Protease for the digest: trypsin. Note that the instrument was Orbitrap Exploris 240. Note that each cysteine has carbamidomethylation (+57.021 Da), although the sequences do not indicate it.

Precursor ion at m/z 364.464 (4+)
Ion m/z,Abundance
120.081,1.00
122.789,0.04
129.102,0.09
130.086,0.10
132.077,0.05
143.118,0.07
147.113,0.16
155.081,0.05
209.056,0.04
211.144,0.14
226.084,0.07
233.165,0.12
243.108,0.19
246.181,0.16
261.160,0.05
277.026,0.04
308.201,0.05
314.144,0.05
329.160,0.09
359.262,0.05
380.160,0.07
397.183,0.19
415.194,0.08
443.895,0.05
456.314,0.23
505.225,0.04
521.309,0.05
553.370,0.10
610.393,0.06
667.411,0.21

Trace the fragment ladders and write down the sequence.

The neutral mass is 1453.827 Da for the 4+ precursor at m/z 364.464.

y series, C-terminal end first, starting from the mass of water plus a proton (19.018):
y1 147.113: +128.095 = K
y2 246.181: +99.068 = V
y3 359.262: +113.081 = L/I
y4 456.314: +97.052 = P
y5 553.370: +97.056 = P
y6 610.393: +57.023 = G
y7 667.411: +57.018 = G
The whole peptide (MH+) lies 787.42 above the last y ion, matching a stretch of undetermined residues

b ions in order from the N-terminus, measured from a proton (1.007):
b2 243.108: +242.101 = perhaps N + Q (order unknown)
b3 314.144: +71.036 = A
b4 415.194: +101.050 = T

Across the two ladders, b 415.194 to the complement of y 667.411: 373.24 = a stretch of undetermined residues

Sequence with mass gaps: <242.101>AT<373.24>GGPPLVK. L is written for L/I.

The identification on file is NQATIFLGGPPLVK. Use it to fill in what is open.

NQ weighs 242.102, for the gap of 242.101.
IFL weighs 373.237, for the gap of 373.24.
Whole peptide: calculated 1453.829 Da, measured 1453.827.

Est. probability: 0.99
What each peak is: 147.113 -> y1+, 246.181 -> y2+, 359.262 -> y3+, 456.314 -> y4+, 553.370 -> y5+, 610.393 -> y6+, 667.411 -> y7+, 243.108 -> b2+, 314.144 -> b3+, 415.194 -> b4+, 129.102 -> y1-H2O+, 130.086 -> y1-NH3+, 226.084 -> b2-NH3+, 397.183 -> b4-H2O+, 155.081 -> internal GP, 211.144 -> internal PL, 233.165 -> internal IF-CO, 261.160 -> internal IF, 120.081 -> immonium F